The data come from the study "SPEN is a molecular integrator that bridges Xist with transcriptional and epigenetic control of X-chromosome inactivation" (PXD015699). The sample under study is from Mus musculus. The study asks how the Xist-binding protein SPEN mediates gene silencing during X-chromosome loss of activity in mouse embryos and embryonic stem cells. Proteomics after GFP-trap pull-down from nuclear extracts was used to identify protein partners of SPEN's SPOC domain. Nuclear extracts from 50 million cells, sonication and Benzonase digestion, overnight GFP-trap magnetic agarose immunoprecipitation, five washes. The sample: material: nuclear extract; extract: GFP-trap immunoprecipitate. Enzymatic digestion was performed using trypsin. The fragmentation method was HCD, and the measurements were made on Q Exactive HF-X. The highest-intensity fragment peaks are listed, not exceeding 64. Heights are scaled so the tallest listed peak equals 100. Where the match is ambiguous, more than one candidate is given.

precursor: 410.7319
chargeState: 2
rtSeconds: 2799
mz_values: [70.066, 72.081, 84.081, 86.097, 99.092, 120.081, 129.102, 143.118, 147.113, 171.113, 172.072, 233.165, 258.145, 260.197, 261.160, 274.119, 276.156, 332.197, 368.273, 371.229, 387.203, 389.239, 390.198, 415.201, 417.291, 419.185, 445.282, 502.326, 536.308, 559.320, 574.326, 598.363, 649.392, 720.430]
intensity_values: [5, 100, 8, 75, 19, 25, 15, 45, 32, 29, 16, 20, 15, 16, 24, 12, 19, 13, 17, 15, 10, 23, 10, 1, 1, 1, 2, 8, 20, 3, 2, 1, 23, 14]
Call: GNFLEIK - firm
Molecular formula: C38H61N9O11
Monoisotopic mass: 819.4491 Da
Cleavages seen: 5 of 6
Protein: Chromodomain-helicase-DNA-binding protein 4 (Chd4, Q6PDQ2)
Residues: 1775-1781
Neutral mass: 819.449 Da
Order not shown by the fragments: G1-N2
Peaks accounted for:
84.08 imm(K-NH3)
86.10 imm(L/I)
120.08 imm(F)
129.10 y(1)-H2O
147.11 y(1)
172.07 b(2)
260.20 y(2)
371.23 y(3)-H2O
389.24 y(3)
415.20 b(4)-NH3
502.33 y(4)
649.39 y(5)